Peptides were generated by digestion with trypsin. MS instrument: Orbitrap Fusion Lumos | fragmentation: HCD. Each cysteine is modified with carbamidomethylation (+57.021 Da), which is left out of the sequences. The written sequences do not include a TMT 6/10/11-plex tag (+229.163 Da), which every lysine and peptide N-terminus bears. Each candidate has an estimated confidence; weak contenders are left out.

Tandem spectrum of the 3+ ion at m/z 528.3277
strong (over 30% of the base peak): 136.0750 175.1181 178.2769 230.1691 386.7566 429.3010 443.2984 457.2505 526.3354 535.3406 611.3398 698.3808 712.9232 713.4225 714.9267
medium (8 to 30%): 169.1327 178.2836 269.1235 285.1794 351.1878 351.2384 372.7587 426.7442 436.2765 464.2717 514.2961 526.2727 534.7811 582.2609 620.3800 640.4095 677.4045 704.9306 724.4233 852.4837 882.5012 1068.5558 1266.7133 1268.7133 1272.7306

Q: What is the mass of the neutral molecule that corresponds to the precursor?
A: 1581.961 Da [(m/z − 1.00728) × 3].

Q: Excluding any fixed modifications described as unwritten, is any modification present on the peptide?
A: No.

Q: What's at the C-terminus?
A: R, that is, arginine.

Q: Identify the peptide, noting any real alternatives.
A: NKALPSPIER
Estimated confidence: high, 99%

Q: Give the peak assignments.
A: y6 (698.3808); y1 (175.1181); b4^2 (443.2984); b6^2 (535.3406); b6-H2O^2 (526.3354); intact tag (230.1691); b3^2 (386.7566); b9^2 (704.9306); b8^2 (640.4095); b2^2 (351.2384); y8 (882.5012); y9^2 (620.3800); y4 (514.2961)